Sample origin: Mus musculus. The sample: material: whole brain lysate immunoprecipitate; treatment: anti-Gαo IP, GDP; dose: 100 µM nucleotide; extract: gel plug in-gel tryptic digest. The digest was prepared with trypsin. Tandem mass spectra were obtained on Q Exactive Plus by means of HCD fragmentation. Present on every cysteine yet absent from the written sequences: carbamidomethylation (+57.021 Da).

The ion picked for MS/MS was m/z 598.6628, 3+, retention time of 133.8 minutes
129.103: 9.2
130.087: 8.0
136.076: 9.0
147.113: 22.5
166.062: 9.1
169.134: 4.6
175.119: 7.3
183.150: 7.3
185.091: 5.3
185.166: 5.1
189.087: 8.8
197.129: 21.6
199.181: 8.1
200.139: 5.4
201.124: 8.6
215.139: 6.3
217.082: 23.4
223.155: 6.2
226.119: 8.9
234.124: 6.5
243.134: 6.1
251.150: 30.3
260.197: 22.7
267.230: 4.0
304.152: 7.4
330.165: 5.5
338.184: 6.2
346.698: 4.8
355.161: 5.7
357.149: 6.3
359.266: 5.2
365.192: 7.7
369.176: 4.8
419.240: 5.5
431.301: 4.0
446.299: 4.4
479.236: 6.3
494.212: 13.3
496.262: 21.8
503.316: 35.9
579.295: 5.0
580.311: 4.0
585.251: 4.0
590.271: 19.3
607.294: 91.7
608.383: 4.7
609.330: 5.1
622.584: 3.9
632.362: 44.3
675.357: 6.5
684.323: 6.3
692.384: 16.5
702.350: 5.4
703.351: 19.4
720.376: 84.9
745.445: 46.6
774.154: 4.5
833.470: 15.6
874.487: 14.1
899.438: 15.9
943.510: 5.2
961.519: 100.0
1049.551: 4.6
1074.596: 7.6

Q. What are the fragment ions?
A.
* 147.113 = y1 +K
* 260.197 = y2 +I
* 359.266 = y3 +V
* 446.299 = y4 +S
* 503.316 = y5 +G
* 632.362 = y6 +E
* 745.445 = y7 +L
* 874.487 = y8 +E
* 961.519 = y9 +S
* 1074.596 = y10 +I
* 251.150 = b2 +LH
* 365.192 = b3 +N
* 479.236 = b4 +N
* 607.294 = b5 +Q
* 304.152 = b5(2+)
* 720.376 = b6 +L
* 833.470 = b7 +I
* 129.103 = y1-H2O
* 130.087 = y1-NH3
* 215.139 = y4-NH3(2+)
* 943.510 = y9-H2O
* 590.271 = b5-NH3
* 703.351 = b6-NH3
* 223.155 = a2
* 692.384 = a6
* 189.087 = int SE-CO
* 201.124 = int IS
* 217.082 = int SE
* 243.134 = int EL
* 330.165 = int ISE
* 357.149 = int NNQ
* 494.212 = int HNNQ

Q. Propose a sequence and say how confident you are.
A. LHNNQLISELEGSVIK [very high]

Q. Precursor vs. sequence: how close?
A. -1.0 ppm, based on a calculated m/z of 598.6634.

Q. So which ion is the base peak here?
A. Ion: y9. m/z: 961.519. Corresponds to the last 9 residues (SELEGSVIK), charge 1+.

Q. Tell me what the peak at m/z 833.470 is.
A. m/z 833.470 corresponds to b7, i.e. the first 7 residues (LHNNQLI), charge 1+.

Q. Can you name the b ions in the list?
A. b2, b3, b4, b5, b6 and b7.